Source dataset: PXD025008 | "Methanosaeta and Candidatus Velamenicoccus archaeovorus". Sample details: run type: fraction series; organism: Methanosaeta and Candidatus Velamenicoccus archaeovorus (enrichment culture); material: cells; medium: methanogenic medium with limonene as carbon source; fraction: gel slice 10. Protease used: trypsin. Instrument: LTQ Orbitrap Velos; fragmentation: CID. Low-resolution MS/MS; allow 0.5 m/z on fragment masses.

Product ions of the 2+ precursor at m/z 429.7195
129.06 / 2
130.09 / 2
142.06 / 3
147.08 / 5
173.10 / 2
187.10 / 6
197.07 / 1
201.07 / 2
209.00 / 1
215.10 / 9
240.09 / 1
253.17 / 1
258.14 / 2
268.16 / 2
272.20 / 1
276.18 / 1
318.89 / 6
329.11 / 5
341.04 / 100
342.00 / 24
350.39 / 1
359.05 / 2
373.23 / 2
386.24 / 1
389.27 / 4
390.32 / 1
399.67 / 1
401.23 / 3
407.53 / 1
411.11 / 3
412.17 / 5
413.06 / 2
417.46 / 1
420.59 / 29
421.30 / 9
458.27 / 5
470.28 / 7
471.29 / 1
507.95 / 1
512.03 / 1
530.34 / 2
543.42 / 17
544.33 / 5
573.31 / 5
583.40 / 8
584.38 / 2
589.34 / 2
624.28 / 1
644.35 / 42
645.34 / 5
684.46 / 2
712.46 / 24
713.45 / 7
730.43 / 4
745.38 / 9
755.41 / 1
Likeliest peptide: ITADEGPR
Match confidence: near certain, 99%
Also possible: nothing close
PTMs: none
Residues the ladder does not order: G6-R8
Ion assignments:
mz,ion
329.11,y3
458.27,y4
573.31,y5
644.35,y6
745.38,y7
215.10,b2
401.23,b4
530.34,b5
187.10,a2
258.14,a3
420.59,prec-H2O(2+)
645.34,y6 M+1